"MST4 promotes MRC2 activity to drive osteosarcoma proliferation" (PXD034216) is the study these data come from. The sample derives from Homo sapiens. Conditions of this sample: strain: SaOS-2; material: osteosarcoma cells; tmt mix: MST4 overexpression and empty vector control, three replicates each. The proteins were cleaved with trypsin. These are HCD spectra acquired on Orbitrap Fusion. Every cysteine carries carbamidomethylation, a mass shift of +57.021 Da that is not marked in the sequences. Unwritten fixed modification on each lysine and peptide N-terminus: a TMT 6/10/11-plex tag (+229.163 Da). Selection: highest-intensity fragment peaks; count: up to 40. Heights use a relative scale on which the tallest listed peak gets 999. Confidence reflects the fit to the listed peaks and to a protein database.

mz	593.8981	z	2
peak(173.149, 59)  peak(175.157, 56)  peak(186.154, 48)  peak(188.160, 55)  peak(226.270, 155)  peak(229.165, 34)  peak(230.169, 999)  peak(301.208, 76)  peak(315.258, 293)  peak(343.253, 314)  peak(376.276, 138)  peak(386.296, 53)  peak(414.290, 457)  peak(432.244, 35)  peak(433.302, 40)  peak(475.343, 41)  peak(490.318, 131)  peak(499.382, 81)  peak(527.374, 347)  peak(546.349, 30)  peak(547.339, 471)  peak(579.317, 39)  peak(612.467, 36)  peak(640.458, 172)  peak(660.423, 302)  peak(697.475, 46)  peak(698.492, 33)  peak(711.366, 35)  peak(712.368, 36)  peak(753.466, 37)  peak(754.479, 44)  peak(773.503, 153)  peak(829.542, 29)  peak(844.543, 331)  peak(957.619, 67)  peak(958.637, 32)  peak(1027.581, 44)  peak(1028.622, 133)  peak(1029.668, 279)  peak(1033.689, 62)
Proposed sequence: IALLGGGK (secure)
Modified residues: only the fixed ones | Bonds covered: 6 of 7 | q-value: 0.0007 | Measured neutral mass: 1185.782 Da
What each peak is: 376.276 -> y1 +K | 490.318 -> y3 +GG | 547.339 -> y4 +G | 660.423 -> y5 +L | 773.503 -> y6 +L | 844.543 -> y7 +A | 343.253 -> b1 +I | 414.290 -> b2 +A | 527.374 -> b3 +L | 640.458 -> b4 +L | 697.475 -> b5 +G | 315.258 -> a1 | 386.296 -> a2 | 499.382 -> a3 | 612.467 -> a4 | 230.169 -> intact tag